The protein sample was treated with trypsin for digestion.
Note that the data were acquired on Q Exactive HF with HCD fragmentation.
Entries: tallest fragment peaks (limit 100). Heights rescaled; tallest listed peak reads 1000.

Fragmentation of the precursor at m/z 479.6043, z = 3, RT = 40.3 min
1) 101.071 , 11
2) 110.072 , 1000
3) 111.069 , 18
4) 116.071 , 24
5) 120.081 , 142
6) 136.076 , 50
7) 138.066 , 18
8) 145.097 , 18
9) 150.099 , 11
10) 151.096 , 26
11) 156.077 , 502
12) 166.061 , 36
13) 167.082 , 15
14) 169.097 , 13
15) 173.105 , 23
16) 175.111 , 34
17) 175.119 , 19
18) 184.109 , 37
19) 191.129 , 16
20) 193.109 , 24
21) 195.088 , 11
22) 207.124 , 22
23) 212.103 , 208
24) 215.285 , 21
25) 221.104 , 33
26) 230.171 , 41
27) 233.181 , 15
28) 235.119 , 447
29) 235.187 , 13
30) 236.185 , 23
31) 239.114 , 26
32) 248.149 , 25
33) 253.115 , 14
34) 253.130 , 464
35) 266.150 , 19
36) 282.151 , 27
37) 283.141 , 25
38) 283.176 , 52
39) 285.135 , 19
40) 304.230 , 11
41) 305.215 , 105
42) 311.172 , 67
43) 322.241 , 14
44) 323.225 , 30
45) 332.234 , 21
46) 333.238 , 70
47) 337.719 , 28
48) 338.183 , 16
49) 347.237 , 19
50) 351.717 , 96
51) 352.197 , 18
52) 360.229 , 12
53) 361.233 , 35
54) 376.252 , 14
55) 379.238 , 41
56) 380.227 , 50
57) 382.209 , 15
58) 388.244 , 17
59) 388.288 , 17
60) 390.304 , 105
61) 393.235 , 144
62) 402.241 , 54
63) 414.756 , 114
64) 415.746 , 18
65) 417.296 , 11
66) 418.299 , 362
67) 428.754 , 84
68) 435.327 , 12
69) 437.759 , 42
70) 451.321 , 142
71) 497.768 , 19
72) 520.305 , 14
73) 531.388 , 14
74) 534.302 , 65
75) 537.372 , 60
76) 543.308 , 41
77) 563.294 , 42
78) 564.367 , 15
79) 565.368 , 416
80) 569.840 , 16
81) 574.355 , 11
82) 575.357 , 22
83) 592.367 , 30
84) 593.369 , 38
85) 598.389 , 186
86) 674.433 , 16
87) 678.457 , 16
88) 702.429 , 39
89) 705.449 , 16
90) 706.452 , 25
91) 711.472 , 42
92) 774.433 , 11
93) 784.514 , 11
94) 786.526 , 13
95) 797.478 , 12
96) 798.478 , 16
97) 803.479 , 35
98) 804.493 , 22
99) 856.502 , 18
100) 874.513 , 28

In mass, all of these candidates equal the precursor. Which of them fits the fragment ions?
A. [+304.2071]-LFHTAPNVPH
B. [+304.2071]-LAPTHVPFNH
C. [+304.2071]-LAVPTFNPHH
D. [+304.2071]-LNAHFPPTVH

Pick A, [+304.2071]-LFHTAPNVPH. Count of matched b and y ions: 14 for A, 2 for B, 2 for C and 2 for D.

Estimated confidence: 99%
Ions assigned: 110.072 H immonium; 120.081 F immonium; 138.066 y1-18; 156.077 y1; 169.097 int(AP); 184.109 int(PN-28); 212.103 int(PN); 221.104 int(HT-18); 235.119 y2-18; 239.114 int(HT); 253.130 y2; 282.151 y5^2+; 283.141 int(APN); 285.135 int(FH); 305.215 cleaved tag; 311.172 int(PNV); 351.717 b3^2+; 352.197 y3; 382.209 int(APNV); 390.304 a1; 393.235 b4-18^2+; 402.241 b4^2+; 418.299 b1; 428.754 b5-18^2+; 437.759 b5^2+; 534.302 b7-18^2+; 537.372 a2; 543.308 b7^2+; 563.294 y5; 565.368 b2; 674.433 a3; 702.429 b3; 803.479 b4; 856.502 b5-18; 874.513 b5